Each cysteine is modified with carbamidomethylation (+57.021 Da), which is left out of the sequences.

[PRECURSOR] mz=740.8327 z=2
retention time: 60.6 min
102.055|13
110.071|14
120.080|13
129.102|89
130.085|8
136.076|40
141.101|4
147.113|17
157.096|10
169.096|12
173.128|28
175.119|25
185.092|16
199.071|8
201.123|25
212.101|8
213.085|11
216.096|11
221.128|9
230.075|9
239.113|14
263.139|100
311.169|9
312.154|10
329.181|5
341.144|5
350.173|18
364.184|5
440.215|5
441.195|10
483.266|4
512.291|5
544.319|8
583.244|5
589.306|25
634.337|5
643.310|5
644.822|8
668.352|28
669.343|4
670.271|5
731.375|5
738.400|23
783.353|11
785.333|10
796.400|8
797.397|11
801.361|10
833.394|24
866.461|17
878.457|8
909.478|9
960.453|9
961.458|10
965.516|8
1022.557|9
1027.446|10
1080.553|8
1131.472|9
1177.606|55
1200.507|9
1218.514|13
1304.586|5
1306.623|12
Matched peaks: 263.139 (y2) | 350.173 (y3) | 110.071 (immonium H) | 239.113 (b2) | 1218.514 (b13) | 120.080 (immonium F) | 102.055 (immonium E) | 783.353 (b8-H2O) | 801.361 (b8) | 1200.507 (b13-H2O) | 1131.472 (b12) | 670.271 (b7-H2O) | 583.244 (b6-H2O)
Suggested sequence: THSTSSSIGSGESPF [moderate]
Measured neutral mass: 1479.651 Da

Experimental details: The sample was prepared from Mus musculus. For digestion, trypsin was used. Mass spectrometer Q Exactive Plus, fragmentation HCD.